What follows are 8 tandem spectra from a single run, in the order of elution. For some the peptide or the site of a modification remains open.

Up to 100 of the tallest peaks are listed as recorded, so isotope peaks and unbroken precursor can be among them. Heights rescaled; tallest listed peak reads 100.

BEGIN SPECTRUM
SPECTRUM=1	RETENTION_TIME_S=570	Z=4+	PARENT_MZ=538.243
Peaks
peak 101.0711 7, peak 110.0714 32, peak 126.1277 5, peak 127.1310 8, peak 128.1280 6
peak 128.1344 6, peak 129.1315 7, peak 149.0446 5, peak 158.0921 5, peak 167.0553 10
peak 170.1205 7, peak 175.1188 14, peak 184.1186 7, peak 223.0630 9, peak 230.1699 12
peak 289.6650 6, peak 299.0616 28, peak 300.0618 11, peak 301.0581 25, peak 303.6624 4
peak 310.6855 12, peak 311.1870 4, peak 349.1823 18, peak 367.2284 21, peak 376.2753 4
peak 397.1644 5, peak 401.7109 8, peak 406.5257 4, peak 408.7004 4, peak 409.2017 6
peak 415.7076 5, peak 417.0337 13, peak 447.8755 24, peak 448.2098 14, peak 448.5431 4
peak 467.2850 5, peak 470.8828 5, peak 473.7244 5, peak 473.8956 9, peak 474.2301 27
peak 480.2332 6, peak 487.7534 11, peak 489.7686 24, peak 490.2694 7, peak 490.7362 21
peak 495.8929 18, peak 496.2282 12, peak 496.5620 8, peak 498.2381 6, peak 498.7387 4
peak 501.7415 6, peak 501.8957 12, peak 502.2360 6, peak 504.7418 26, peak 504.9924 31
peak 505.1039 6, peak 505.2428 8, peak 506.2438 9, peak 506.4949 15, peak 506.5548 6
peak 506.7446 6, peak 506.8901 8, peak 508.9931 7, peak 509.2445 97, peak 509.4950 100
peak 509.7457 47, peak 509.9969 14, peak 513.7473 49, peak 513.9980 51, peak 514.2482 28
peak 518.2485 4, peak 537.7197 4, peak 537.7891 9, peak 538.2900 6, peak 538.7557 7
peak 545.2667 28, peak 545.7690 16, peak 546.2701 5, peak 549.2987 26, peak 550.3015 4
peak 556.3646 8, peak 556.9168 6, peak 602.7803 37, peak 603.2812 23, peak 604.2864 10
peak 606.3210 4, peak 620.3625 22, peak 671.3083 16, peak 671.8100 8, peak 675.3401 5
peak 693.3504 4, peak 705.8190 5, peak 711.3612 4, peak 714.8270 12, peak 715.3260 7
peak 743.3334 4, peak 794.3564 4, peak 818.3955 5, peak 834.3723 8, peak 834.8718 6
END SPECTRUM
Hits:
#1 [TMT6plex]-HSS[Phospho]TSHDDRGPDTVSSR (prob. 35%)
#2 [TMT6plex]-HS[Phospho]STSHDDRGPDTVSSR (prob. 30%)
#3 [TMT6plex]-HSSTS[Phospho]HDDRGPDTVSSR (prob. 25%)
#4 [TMT6plex]-HSST[Phospho]SHDDRGPDTVSSR (prob. 10%)
Protein's organism: Danio rerio
Peak labels (best match): y1 175.1188, y3 349.1823, y5 549.2987, y8 818.3955, y9²⁺ 487.7534, y10²⁺ 545.2667, y11²⁺ 602.7803, y12²⁺ 671.3083, y12³⁺ 447.8755, y13²⁺ 714.8270, b1 367.2284, b1²⁺ 184.1186, y1-NH3 158.0921, y13-H2O²⁺ 705.8190, b5-H3PO4 711.3612, prec-H3PO4⁴⁺ 513.7473, Imm-H 110.0714, tag ion 230.1699, reporter ion 126.1277, reporter ion 127.1310, reporter ion 128.1280, reporter ion 128.1344, reporter ion 129.1315, y12³⁺ iso1 448.2098, y12³⁺ iso2 448.5431, prec-H3PO4⁴⁺ iso1 513.9980, prec-H3PO4⁴⁺ iso2 514.2482, y10²⁺ iso1 545.7690, y10²⁺ iso2 546.2701, y5 iso1 550.3015, y11²⁺ iso1 603.2812, y12²⁺ iso1 671.8100, y13²⁺ iso1 715.3260

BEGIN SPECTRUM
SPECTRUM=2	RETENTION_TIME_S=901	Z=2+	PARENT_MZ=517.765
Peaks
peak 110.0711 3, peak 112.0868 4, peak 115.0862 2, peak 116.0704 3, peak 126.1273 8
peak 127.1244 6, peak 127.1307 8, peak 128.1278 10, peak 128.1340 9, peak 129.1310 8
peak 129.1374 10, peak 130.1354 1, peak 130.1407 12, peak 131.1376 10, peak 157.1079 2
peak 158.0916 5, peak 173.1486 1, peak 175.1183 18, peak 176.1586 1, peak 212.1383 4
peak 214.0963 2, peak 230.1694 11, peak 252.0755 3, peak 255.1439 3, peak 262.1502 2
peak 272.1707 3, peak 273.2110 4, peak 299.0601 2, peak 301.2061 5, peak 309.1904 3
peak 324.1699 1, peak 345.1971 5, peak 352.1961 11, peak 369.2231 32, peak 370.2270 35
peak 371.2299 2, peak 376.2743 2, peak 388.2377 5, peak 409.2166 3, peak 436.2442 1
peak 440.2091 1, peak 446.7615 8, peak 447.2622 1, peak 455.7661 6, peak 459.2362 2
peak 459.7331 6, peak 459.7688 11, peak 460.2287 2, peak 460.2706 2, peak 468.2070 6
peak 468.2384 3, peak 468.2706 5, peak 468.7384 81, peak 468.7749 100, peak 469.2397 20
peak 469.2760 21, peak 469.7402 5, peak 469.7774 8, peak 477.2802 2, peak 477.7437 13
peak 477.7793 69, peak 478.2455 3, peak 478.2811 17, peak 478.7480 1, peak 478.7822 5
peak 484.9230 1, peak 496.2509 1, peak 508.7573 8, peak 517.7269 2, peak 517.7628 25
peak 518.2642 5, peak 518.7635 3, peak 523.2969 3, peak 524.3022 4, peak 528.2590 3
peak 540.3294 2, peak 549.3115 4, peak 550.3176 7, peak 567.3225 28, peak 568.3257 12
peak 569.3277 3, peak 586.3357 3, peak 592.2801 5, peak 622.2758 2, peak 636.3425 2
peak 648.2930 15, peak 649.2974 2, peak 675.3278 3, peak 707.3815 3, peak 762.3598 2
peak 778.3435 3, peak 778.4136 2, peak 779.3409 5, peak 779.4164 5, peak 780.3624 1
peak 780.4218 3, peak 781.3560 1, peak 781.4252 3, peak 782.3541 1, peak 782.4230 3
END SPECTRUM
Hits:
#1 [TMT6plex]-AS[Phospho]PTPPR (prob. 95%)
PTMs: a TMT 6/10/11-plex tag on the N-terminus and phosphorylation on S2
Protein's organism: Danio rerio
Peak labels: y1 175.1183, y2 272.1707, y3 369.2231, y5 567.3225, b1 301.2061, b2 468.2070, y1-H2O 157.1079, y1-NH3 158.0916, y2-NH3 255.1439, y3-NH3 352.1961, y5-H2O 549.3115, y6-H3PO4 636.3425, b2-H3PO4 370.2270, b4-H2O 648.2930, a1 273.2110, a2 440.2091, prec-H3PO4²⁺ 468.7749, prec-H2O²⁺ 508.7573, prec²⁺ 517.7628, Imm-R-NH3 112.0868, tag ion 230.1694, reporter ion 126.1273, reporter ion 127.1244, reporter ion 127.1307, reporter ion 128.1278, reporter ion 128.1340, reporter ion 129.1310, reporter ion 129.1374, reporter ion 130.1354, reporter ion 130.1407, reporter ion 131.1376, b2-H3PO4 iso1 371.2299, prec-H3PO4²⁺ iso1 469.2760, prec-H3PO4²⁺ iso2 469.7774, prec²⁺ iso1 518.2642, prec²⁺ iso2 518.7635, y5 iso1 568.3257, y5 iso2 569.3277, b4-H2O iso1 649.2974

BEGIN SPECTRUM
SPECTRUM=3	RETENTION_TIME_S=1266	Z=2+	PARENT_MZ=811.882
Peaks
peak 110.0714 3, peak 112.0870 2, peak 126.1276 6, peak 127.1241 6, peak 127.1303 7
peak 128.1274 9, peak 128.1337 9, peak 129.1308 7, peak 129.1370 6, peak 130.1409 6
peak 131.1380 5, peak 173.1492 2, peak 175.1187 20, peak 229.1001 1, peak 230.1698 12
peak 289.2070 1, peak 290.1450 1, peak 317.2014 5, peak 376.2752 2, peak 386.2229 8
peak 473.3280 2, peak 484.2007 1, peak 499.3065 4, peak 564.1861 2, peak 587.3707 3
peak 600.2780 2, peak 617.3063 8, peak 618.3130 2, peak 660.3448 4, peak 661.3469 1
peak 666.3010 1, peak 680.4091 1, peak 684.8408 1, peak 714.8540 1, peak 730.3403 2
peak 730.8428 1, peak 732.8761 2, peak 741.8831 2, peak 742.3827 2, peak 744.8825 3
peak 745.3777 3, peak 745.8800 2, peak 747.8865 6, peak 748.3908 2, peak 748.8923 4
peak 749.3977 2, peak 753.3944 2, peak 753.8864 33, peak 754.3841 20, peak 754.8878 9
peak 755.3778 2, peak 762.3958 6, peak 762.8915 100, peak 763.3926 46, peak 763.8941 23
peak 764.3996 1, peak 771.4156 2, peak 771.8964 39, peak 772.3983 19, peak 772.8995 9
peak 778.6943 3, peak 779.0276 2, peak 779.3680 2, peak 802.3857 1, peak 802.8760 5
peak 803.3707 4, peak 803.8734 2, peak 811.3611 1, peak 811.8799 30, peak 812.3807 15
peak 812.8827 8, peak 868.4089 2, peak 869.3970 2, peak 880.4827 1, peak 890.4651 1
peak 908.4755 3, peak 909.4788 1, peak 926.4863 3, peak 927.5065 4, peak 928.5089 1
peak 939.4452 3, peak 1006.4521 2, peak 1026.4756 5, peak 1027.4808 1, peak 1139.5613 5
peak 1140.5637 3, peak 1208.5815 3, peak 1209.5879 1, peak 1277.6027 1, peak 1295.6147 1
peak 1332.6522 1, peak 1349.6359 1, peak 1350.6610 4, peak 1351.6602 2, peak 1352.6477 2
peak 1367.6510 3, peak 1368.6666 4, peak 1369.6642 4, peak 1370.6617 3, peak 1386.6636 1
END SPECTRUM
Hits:
#1 [TMT6plex]-SS[Phospho]LSANHPMVDR (prob. 98%)
PTMs: a TMT 6/10/11-plex tag on the N-terminus and phosphorylation on S2
Peak labels: y1 175.1187, y2 290.1450, y5 617.3063, y7 868.4089, y8 939.4452, y9 1026.4756, y10 1139.5613, b1 317.2014, b2 484.2007, b6 869.3970, b7 1006.4521, y5-NH3 600.2780, y11-H3PO4 1208.5815, b2-H3PO4 386.2229, b3-H3PO4 499.3065, b4-H2O 666.3010, b6-H3PO4 771.4156, b7-H3PO4 908.4755, b11-H3PO4 1350.6610, a1 289.2070, prec-H3PO4²⁺ 762.8915, prec-H2O²⁺ 802.8760, prec²⁺ 811.8799, internal PM 229.1001, Imm-H 110.0714, Imm-R-NH3 112.0870, tag ion 230.1698, reporter ion 126.1276, reporter ion 127.1241, reporter ion 127.1303, reporter ion 128.1274, reporter ion 128.1337, reporter ion 129.1308, reporter ion 129.1370, reporter ion 130.1409, reporter ion 131.1380, y5 iso1 618.3130, prec-H3PO4²⁺ iso1 763.3926, prec-H3PO4²⁺ iso2 763.8941, prec-H3PO4²⁺ iso3 764.3996, prec-H2O²⁺ iso1 803.3707, prec-H2O²⁺ iso2 803.8734, prec²⁺ iso1 812.3807, prec²⁺ iso2 812.8827, b7-H3PO4 iso1 909.4788, y9 iso1 1027.4808, y10 iso1 1140.5637, y11-H3PO4 iso1 1209.5879, b11-H3PO4 iso1 1351.6602

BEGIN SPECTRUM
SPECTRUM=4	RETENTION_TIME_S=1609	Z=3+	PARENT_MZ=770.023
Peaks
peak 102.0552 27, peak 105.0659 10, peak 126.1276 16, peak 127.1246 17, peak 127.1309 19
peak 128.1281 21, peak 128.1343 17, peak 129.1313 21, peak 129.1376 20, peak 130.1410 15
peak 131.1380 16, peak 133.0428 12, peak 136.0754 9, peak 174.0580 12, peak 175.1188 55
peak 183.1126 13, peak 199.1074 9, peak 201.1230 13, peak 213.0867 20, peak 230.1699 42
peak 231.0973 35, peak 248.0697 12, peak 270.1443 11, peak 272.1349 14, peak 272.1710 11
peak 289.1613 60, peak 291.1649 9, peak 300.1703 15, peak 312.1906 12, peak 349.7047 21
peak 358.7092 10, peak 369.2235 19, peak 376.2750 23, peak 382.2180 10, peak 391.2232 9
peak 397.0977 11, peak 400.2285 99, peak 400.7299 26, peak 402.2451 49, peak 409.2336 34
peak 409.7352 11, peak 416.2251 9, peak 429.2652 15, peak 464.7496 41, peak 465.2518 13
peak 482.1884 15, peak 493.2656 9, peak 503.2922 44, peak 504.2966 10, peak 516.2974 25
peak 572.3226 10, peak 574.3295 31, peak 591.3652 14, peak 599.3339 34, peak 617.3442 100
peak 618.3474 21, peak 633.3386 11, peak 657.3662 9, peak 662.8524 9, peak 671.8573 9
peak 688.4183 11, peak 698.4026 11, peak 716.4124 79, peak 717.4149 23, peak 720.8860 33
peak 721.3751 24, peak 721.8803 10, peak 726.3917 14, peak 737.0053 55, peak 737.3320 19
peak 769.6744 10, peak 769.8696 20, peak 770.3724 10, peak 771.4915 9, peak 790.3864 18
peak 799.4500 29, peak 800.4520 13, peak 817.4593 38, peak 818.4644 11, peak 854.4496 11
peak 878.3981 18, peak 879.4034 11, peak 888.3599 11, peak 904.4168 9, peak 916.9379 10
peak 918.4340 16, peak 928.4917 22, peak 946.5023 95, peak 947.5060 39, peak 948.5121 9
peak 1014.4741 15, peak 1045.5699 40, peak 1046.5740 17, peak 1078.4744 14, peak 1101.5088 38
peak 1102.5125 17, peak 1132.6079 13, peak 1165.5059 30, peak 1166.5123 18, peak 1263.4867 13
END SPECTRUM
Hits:
#1 [TMT6plex]-GAASTVTEVSC[Carbamidomethyl]QS[Phospho]M[Oxidation]ATLNR (prob. 99%)
PTMs: a TMT 6/10/11-plex tag on the N-terminus, carbamidomethylation on C11, phosphorylation on S13 and oxidation on M14
Protein's organism: Danio rerio
Peak labels: y1 175.1188, y2 289.1613, y3 402.2451, y4 503.2922, y5 574.3295, y7 888.3599, y10 1263.4867, b3 429.2652, b4 516.2974, b5 617.3442, b6 716.4124, b7 817.4593, b8 946.5023, b9 1045.5699, b10 1132.6079, y2-NH3 272.1349, y6-CH4SO 657.3662, y7-H3PO4 790.3864, y9-H3PO4 1078.4744, y10-H3PO4 1165.5059, b5-H2O 599.3339, b6-H2O 698.4026, b7-H2O 799.4500, b8-H2O 928.4917, a6 688.4183, internal TV-H2O 183.1126, internal TV 201.1230, internal TE-H2O 213.0867, internal TE 231.0973, internal SC[Carbamidomethyl] 248.0697, Imm-E 102.0552, Imm-C(cam) 133.0428, tag ion 230.1699, reporter ion 126.1276, reporter ion 127.1246, reporter ion 127.1309, reporter ion 128.1281, reporter ion 128.1343, reporter ion 129.1313, reporter ion 129.1376, reporter ion 130.1410, reporter ion 131.1380, y4 iso1 504.2966, b5 iso1 618.3474, b6 iso1 717.4149, b7-H2O iso1 800.4520, b7 iso1 818.4644, b8 iso1 947.5060, b8 iso2 948.5121, b9 iso1 1046.5740, y10-H3PO4 iso1 1166.5123

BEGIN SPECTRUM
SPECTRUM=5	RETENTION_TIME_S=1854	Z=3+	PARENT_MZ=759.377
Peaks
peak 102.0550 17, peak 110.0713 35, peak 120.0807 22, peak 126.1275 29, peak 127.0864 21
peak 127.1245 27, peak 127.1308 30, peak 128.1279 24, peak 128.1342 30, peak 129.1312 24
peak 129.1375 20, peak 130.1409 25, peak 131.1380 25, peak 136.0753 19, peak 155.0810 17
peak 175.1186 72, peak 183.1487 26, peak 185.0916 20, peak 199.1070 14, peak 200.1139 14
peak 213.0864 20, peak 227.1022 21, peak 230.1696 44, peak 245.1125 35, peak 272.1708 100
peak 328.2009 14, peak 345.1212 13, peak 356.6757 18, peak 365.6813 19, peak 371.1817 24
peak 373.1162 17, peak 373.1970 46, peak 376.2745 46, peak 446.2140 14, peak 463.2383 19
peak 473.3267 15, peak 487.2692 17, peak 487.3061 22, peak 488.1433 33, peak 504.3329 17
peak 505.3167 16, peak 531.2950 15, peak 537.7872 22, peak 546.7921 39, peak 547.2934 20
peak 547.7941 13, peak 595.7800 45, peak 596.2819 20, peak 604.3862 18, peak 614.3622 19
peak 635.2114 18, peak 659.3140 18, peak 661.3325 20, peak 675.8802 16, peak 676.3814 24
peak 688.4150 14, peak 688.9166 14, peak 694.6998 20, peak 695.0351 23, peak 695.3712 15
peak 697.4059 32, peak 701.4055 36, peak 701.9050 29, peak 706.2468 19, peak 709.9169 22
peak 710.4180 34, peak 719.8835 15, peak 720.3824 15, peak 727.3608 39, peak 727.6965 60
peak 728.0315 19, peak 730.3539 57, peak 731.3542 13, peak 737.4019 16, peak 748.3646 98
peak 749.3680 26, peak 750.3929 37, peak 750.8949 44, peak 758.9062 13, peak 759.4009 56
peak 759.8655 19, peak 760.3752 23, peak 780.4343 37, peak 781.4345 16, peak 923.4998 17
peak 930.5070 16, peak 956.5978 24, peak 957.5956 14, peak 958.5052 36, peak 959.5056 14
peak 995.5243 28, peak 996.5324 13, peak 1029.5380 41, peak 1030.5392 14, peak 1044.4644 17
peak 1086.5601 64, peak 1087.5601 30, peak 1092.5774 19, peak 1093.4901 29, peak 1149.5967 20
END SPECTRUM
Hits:
#1 [TMT6plex]-EQSSSPIAGPPQQLTSS[Phospho]PR (prob. 80%)
#2 [TMT6plex]-EQSSSPIAGPPQQLTS[Phospho]SPR (prob. 10%)
#3 [TMT6plex]-EQSSSPIAGPPQQLT[Phospho]SSPR (prob. 10%)
Protein's organism: Danio rerio
Peak labels (best match): y1 175.1186, y2 272.1708, y9 1093.4901, y10²⁺ 595.7800, b2 487.2692, b4 661.3325, b5 748.3646, b7 958.5052, b8 1029.5380, b9 1086.5601, y9-H3PO4 995.5243, y10-H3PO4 1092.5774, y10-H3PO4²⁺ 546.7921, y11-H3PO4 1149.5967, b5-H2O 730.3539, a7 930.5070, Imm-E 102.0550, tag ion 230.1696, reporter ion 126.1275, reporter ion 127.1245, reporter ion 127.1308, reporter ion 128.1279, reporter ion 128.1342, reporter ion 129.1312, reporter ion 129.1375, reporter ion 130.1409, reporter ion 131.1380, y10-H3PO4²⁺ iso1 547.2934, y10-H3PO4²⁺ iso2 547.7941, y10²⁺ iso1 596.2819, b5-H2O iso1 731.3542, b5 iso1 749.3680, b7 iso1 959.5056, y9-H3PO4 iso1 996.5324, b8 iso1 1030.5392, b9 iso1 1087.5601

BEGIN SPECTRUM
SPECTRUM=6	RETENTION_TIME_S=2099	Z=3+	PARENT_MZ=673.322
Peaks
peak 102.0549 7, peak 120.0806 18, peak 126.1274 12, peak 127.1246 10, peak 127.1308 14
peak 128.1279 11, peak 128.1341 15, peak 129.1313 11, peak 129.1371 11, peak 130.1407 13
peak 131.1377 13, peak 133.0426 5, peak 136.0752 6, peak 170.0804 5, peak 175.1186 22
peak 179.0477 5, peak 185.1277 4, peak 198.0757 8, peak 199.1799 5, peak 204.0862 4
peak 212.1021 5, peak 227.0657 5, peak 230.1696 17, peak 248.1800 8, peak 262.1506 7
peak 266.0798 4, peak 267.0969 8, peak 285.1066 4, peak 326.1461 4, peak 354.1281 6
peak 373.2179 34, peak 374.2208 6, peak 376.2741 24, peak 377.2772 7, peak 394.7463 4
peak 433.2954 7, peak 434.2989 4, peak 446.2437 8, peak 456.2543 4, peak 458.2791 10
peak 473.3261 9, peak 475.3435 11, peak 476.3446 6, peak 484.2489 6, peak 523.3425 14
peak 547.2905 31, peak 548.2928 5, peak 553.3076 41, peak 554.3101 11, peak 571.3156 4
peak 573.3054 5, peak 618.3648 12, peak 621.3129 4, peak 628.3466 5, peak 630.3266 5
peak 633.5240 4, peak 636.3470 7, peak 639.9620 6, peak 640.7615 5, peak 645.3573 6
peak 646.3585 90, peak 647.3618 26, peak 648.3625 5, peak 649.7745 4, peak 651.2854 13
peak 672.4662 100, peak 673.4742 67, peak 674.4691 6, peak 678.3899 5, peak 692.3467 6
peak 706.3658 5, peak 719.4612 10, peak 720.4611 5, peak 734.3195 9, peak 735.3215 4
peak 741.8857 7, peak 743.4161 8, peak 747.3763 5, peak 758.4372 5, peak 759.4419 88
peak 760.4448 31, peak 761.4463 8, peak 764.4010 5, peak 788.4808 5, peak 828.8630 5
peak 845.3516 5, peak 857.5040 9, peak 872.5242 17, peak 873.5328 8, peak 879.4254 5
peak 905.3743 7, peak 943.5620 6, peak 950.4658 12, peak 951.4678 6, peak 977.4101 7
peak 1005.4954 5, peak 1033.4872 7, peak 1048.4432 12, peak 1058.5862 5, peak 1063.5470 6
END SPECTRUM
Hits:
#1 [TMT6plex]-TDTVIIADQT[Phospho]PT[Phospho]PTR (prob. 99%)
PTMs: a TMT 6/10/11-plex tag on the N-terminus, phosphorylation on T10 and phosphorylation on T12
Protein's organism: Danio rerio
Peak labels: y1 175.1186, y3 373.2179, y5 651.2854, y5²⁺ 326.1461, b2 446.2437, b3 547.2905, b4 646.3585, b5 759.4419, b6 872.5242, b7 943.5620, b8 1058.5862, y4-H3PO4 456.2543, y5-H3PO4 553.3076, y6-H3PO4 734.3195, y8-H3PO4 977.4101, y9-H3PO4 1048.4432, b4-H2O 628.3466, a4 618.3648, internal IA 185.1277, tag ion 230.1696, reporter ion 126.1274, reporter ion 127.1246, reporter ion 127.1308, reporter ion 128.1279, reporter ion 128.1341, reporter ion 129.1313, reporter ion 129.1371, reporter ion 130.1407, reporter ion 131.1377, y3 iso1 374.2208, b3 iso1 548.2928, y5-H3PO4 iso1 554.3101, b4 iso1 647.3618, b4 iso2 648.3625, y6-H3PO4 iso1 735.3215, b5 iso1 760.4448, b5 iso2 761.4463, b6 iso1 873.5328

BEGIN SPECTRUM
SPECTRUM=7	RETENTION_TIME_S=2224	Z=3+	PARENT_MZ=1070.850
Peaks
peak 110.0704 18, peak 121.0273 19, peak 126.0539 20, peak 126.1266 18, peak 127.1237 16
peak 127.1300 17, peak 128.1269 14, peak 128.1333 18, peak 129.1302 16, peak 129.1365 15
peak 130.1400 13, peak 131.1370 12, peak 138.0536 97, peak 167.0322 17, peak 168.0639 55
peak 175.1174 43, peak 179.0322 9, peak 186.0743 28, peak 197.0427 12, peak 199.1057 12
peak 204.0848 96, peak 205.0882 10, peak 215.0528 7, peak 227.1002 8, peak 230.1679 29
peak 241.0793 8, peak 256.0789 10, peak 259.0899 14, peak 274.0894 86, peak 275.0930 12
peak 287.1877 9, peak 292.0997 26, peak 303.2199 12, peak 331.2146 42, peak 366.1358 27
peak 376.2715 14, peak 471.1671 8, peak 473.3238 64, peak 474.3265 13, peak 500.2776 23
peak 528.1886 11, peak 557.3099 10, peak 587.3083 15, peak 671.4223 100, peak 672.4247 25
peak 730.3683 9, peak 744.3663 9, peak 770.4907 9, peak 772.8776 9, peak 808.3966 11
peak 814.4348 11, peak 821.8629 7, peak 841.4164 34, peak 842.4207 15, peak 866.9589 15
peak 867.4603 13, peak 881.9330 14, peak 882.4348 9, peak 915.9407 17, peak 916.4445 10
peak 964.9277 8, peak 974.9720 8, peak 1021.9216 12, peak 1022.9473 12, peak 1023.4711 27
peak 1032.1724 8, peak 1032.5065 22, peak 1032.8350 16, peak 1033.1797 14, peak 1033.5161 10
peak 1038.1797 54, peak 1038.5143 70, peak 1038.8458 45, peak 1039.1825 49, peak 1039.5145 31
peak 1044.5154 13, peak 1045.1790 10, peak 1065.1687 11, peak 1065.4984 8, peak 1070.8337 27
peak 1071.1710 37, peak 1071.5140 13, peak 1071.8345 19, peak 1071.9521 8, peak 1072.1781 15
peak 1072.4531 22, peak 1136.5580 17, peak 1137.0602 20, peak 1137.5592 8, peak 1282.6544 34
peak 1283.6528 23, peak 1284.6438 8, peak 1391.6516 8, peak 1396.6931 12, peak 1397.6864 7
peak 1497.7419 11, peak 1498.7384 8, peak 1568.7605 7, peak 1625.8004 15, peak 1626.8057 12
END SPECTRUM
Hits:
#1 [TMT6plex]-TPEGSAS[Phospho]PVQGQHGATNPELENLSPLDR (prob. 95%)
PTMs: a TMT 6/10/11-plex tag on the N-terminus and phosphorylation on S7
Protein's organism: Danio rerio
Peak labels: y1 175.1174, y4 500.2776, y5 587.3083, y7 814.4348, y11 1282.6544, y12 1396.6931, y13 1497.7419, y14 1568.7605, y15 1625.8004, y16²⁺ 881.9330, y21²⁺ 1136.5580, b1 331.2146, b3 557.3099, b14²⁺ 821.8629, b17²⁺ 964.9277, y27-H3PO4²⁺ 1391.6516, b7-H3PO4 841.4164, b13-H3PO4²⁺ 744.3663, b14-H3PO4²⁺ 772.8776, b15-H3PO4²⁺ 808.3966, b17-H3PO4²⁺ 915.9407, a1 303.2199, prec-H3PO4³⁺ 1038.1797, prec³⁺ 1070.8337, Imm-H 110.0704, tag ion 230.1679, reporter ion 126.1266, reporter ion 127.1237, reporter ion 127.1300, reporter ion 128.1269, reporter ion 128.1333, reporter ion 129.1302, reporter ion 129.1365, reporter ion 130.1400, reporter ion 131.1370, b7-H3PO4 iso1 842.4207, y16²⁺ iso1 882.4348, b17-H3PO4²⁺ iso1 916.4445, prec-H3PO4³⁺ iso1 1038.5143, prec-H3PO4³⁺ iso2 1038.8458, prec-H3PO4³⁺ iso3 1039.1825, prec³⁺ iso1 1071.1710, prec³⁺ iso2 1071.5140, y21²⁺ iso1 1137.0602, y21²⁺ iso2 1137.5592, y11 iso1 1283.6528, y12 iso1 1397.6864, y13 iso1 1498.7384, y15 iso1 1626.8057

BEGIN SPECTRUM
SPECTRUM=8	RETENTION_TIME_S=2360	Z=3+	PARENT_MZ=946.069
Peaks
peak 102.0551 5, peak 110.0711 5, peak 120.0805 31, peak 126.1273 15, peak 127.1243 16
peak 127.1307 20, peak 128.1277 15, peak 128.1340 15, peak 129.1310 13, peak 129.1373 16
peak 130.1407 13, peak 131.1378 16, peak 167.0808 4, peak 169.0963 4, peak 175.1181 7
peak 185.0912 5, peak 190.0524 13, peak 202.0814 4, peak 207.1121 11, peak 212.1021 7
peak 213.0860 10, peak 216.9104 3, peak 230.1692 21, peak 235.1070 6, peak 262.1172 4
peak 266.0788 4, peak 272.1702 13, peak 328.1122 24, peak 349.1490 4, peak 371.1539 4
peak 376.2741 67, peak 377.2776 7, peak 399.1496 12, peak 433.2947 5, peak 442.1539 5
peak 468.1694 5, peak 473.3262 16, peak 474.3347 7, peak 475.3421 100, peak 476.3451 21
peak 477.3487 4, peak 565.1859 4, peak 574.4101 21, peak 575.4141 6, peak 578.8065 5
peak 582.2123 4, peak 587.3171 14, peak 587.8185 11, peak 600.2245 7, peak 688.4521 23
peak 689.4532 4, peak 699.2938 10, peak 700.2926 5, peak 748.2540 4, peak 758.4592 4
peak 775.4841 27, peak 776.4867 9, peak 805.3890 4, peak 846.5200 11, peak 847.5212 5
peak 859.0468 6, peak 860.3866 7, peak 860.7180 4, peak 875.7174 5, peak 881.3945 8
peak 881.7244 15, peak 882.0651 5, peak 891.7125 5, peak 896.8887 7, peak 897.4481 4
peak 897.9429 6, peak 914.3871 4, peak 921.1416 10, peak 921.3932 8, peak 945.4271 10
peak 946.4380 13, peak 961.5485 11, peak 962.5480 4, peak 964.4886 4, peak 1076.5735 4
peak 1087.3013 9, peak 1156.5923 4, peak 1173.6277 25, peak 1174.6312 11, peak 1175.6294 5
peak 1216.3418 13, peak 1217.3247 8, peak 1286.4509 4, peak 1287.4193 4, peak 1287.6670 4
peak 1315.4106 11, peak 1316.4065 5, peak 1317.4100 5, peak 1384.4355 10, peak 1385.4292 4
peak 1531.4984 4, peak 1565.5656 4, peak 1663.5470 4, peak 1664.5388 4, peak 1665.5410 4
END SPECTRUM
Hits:
#1 [Acetyl]-M[Oxidation]EEYHS[Phospho]GDEVSFNPDDASNVVK[TMT6plex] (prob. 95%)
PTMs: acetylation on the N-terminus, oxidation on M1, phosphorylation on S6 and a TMT 6/10/11-plex tag on K22
Protein's organism: Danio rerio
Peak labels: y1 376.2741, y2 475.3421, y3 574.4101, y4 688.4521, y5 775.4841, y6 846.5200, y7 961.5485, y8 1076.5735, y9 1173.6277, y9²⁺ 587.3171, y10 1287.6670, b1 190.0524, b5 748.2540, b8 1087.3013, b9 1216.3418, b10 1315.4106, b13 1663.5470, y5-NH3 758.4592, y9-NH3 1156.5923, y9-NH3²⁺ 578.8065, b11-H2O 1384.4355, b12-H2O 1531.4984, b13-H3PO4 1565.5656, a10 1287.4193, internal PD-CO 185.0912, internal SN 202.0814, internal SF-CO 207.1121, internal NP 212.1021, internal PD 213.0860, internal SF 235.1070, internal FN 262.1172, internal PDD 328.1122, internal SFN 349.1490, internal PDDA 399.1496, internal NPDD 442.1539, internal PDDASN 600.2245, Imm-E 102.0551, Imm-H 110.0711, Imm-F 120.0805, tag ion 230.1692, reporter ion 126.1273, reporter ion 127.1243, reporter ion 127.1307, reporter ion 128.1277, reporter ion 128.1340, reporter ion 129.1310, reporter ion 129.1373, reporter ion 130.1407, reporter ion 131.1378, y1 iso1 377.2776, y2 iso1 476.3451, y2 iso2 477.3487, y3 iso1 575.4141, y9²⁺ iso1 587.8185, y4 iso1 689.4532, y5 iso1 776.4867, y6 iso1 847.5212, y7 iso1 962.5480, y9 iso1 1174.6312, y9 iso2 1175.6294, b10 iso1 1316.4065, b10 iso2 1317.4100, b11-H2O iso1 1385.4292, b13 iso1 1664.5388, b13 iso2 1665.5410

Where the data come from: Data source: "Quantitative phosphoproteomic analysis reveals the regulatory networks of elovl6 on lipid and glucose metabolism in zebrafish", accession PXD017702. Biological source: Danio rerio. Experimental condition: material: liver; extract: IMAC phosphopeptide enrichment; tmt mix: wild type and elovl6 knockout livers. For digestion, trypsin was used. The peptide ions were fragmented by HCD; the mass spectrometer was Q Exactive Plus.